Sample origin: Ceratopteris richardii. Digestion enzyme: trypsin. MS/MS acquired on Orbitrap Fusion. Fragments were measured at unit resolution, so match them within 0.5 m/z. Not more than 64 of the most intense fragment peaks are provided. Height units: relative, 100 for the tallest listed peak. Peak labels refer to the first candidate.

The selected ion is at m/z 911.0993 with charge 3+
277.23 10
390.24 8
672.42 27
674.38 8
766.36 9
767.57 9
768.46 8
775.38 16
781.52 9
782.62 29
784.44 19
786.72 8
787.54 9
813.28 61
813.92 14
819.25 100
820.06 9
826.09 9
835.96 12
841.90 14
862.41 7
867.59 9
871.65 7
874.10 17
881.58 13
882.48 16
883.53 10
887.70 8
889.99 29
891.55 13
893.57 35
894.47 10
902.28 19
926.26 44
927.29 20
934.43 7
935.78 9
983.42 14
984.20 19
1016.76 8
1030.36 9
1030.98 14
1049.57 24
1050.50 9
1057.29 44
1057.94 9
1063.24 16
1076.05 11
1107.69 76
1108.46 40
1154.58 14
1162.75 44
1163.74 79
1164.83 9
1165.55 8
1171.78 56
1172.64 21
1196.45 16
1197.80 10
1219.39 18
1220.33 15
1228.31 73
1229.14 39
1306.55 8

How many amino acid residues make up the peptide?
A total of 23 residues.

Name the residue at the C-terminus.
Residue: lysine (K).

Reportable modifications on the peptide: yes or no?
The answer is yes: oxidation on M6.

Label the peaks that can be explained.
y6 = 672.42 | y7 +D = 787.54 | y8 +F = 934.43 | y10 +FD = 1196.45 | y13++ +ENK = 784.44 | y16++ +PAD = 926.26 | y17++ +D = 983.42 | y18++ +M[Oxidation] = 1057.29 | y19++ +T = 1107.69 | y20++ +Q = 1171.78 | y20+++ = 781.52 | y21++ +I = 1228.31 | y21+++ = 819.25 | b2 +LY = 277.23 | b3 +I = 390.24 | b6 +QTM[Oxidation] = 766.36 | b7 +D = 881.58 | b17++ = 1030.36 | y11-H2O = 1306.55 | y20-H2O++ = 1162.75 | y14++ or b14++ = 841.90 | y9 or b9 = 1049.57

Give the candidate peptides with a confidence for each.
LYIQTM[Oxidation]DPADENKFDFDPLDVTK
P(correct): 99%

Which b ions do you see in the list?
b2, b3, b6, b7 and b17.